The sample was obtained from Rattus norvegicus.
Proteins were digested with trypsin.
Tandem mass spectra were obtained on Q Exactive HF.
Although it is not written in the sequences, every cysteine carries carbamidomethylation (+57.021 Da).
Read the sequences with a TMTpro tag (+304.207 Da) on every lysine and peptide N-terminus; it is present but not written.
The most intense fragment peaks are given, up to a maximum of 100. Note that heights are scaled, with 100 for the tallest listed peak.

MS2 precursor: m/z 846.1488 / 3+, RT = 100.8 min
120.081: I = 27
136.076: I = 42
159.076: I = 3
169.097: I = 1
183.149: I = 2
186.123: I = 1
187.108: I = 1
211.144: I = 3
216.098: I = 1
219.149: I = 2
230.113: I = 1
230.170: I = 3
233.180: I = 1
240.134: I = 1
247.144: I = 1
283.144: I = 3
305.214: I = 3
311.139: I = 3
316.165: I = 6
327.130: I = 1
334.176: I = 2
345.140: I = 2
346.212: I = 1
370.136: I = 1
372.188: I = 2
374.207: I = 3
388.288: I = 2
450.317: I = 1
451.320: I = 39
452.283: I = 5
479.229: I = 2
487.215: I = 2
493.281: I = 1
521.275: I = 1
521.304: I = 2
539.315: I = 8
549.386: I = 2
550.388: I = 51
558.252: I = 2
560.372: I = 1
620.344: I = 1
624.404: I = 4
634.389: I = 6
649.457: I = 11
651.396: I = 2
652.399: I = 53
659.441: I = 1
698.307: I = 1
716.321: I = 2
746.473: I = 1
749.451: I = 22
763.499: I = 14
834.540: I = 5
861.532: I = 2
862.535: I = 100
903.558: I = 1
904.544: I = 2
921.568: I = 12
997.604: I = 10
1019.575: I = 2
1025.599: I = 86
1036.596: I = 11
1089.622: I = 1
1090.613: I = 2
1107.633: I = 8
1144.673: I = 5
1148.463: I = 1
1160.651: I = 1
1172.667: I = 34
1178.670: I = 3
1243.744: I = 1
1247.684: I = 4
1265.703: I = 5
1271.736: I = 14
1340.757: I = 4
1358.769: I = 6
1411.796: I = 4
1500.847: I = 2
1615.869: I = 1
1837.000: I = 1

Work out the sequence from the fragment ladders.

Converting the precursor at m/z 846.1488 (3+) to neutral mass gives 2535.425 Da.

y ladder from the C-terminus, baseline water + proton = 19.018:
y1 451.320: +432.302 = K(+304.21)
y2 550.388: +99.068 = V
y3 649.457: +99.069 = V
y4 763.499: +114.042 = N
y6 921.568: +158.069 = a gap consistent with A + S, or G + T
y7 1036.596: +115.028 = D
y8 1107.633: +71.037 = A
y9 1178.670: +71.037 = A
y10 1265.703: +87.033 = S
Step from the last y ion to MH+: 1270.73 = residues not identified by this step

Reading the b ions from the N-terminus, with a proton (1.007) as the start:
b1 452.283: +451.276 = F with the terminal +304.21
b2 539.315: +87.032 = S
b3 652.399: +113.084 = L/I
b4 749.451: +97.052 = P
b5 862.535: +113.084 = L/I
b6 1025.599: +163.064 = Y
b7 1172.667: +147.068 = F
b8 1271.736: +99.069 = V
b9 1358.769: +87.033 = S
b11 1500.847: +142.078 = tentatively A + A
b12 1615.869: +115.022 = D

So far the sequence reads FSLPLYFVSAAD{158.069}NVVK, with masses in place of the unread parts. L = Leu or Ile.

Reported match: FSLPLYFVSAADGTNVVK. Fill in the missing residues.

GT weighs 158.069, for the gap of 158.069.
Calculated mass 2535.423 Da; observed 2535.425 Da.

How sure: 0.99
Annotation:
ion	m/z
imm F	120.081
imm Y	136.076
SA internal	159.076
VS-H2O internal	169.097
LP-CO internal	183.149
VS internal	187.108
LP internal	211.144
TN internal	216.098
FV-CO internal	219.149
SAA internal	230.113
FV internal	247.144
YF-CO internal	283.144
tag ion	305.214
YF internal	311.139
FVS-H2O internal	316.165
FVS internal	334.176
SAAD internal	345.140
GTNV internal	372.188
PLY internal	374.207
y1+	451.320
b1+	452.283
PLYF internal	521.275
b2-H2O+	521.304
b2+	539.315
y2+	550.388
PLYFV internal	620.344
a3+	624.404
b3-H2O+	634.389
y3+	649.457
b3+	652.399
y4-NH3+	746.473
b4+	749.451
y4+	763.499
a5+	834.540
b5+	862.535
y6-H2O+	903.558
y6-NH3+	904.544
y6+	921.568
a6+	997.604
y7-NH3+	1019.575
b6+	1025.599
y7+	1036.596
y8-H2O+	1089.622
y8-NH3+	1090.613
y8+	1107.633
a7+	1144.673
y9-H2O+	1160.651
b7+	1172.667
y9+	1178.670
a8+	1243.744
y10-H2O+	1247.684
y10+	1265.703
b8+	1271.736
b9-H2O+	1340.757
b9+	1358.769
b10-H2O+	1411.796
b11+	1500.847
b12+	1615.869